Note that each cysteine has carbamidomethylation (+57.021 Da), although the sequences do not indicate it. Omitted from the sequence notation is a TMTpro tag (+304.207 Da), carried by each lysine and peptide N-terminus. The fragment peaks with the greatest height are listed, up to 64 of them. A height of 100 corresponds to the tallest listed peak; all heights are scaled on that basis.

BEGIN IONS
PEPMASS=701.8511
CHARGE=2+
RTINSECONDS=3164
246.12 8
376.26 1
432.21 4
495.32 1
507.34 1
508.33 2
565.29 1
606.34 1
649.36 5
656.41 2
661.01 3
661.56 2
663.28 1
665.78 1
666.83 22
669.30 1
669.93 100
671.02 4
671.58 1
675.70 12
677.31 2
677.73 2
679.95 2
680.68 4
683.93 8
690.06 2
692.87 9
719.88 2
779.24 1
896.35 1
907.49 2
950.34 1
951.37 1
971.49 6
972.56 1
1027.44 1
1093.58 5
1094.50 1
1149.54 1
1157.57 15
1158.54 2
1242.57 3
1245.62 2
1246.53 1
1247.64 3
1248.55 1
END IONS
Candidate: AFM[+15.9949]SVDADAR
P(correct): 0.90
Alternatives: none close
Chemical formula: C53[13C]7H96N14[15N]2O20S; Error: -0.5 ppm; Intensity explained: 18%; Bond coverage: 2 of 9; Protein's organism: Streptomyces formicae; Order taken from the database: A1-D6, A7-D8, A9-R10
Assigned peaks:
mz,ion
246.12,y2
432.21,y4
692.87,p-H2O++
971.49,b6
972.56,b6 13C
1157.57,b8
1158.54,b8 13C

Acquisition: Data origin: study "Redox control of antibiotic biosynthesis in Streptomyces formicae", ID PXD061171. Taxon: Streptomyces formicae. Experimental condition: material: whole-cell biomass; medium: SFM agar; time: 5 days growth. Digestion enzyme: trypsin. Mass spectrometer: Orbitrap Eclipse. Fragmentation method: CID. Low-resolution MS/MS; allow 0.5 m/z on fragment masses.